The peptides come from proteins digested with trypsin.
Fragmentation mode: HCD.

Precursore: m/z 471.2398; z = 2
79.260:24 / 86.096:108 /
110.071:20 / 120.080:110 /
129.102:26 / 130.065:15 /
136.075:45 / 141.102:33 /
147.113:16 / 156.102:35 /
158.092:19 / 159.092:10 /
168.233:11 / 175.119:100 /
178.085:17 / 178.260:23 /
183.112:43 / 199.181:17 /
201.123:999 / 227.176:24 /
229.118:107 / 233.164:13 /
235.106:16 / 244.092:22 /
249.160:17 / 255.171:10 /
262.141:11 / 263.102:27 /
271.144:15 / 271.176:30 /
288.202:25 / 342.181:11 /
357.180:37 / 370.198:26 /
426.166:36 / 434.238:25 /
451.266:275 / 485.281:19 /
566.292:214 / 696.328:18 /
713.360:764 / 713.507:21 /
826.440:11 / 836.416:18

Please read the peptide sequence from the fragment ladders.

Given a precursor m/z of 471.2398 and a charge of 2+, the neutral mass equals 940.465 Da.

y ladder, read from the C-terminal end, beginning with water plus a proton (19.018):
y1 175.119: +156.101 = R
y2 288.202: +113.083 = L/I
y3 451.266: +163.064 = Y
y4 566.292: +115.026 = D
y5 713.360: +147.068 = F
y6 826.440: +113.080 = L/I
Remainder from the last y ion to MH+: 115.03 = D

Peptide matched to the spectrum: DIFDYIR, computed mass 940.465 Da. The ladders do not distinguish L from I.

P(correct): 99%
Marked peaks:
* 86.096 = immonium L/I
* 120.080 = immonium F
* 136.075 = immonium Y
* 158.092 = y1-NH3+
* 175.119 = y1+
* 201.123 = a2+
* 229.118 = b2+
* 235.106 = internal FD-CO
* 263.102 = internal FD
* 271.176 = y2-NH3+
* 288.202 = y2+
* 357.180 = y5++
* 426.166 = internal FDY
* 434.238 = y3-NH3+
* 451.266 = y3+
* 566.292 = y4+
* 696.328 = y5-NH3+
* 713.360 = y5+
* 826.440 = y6+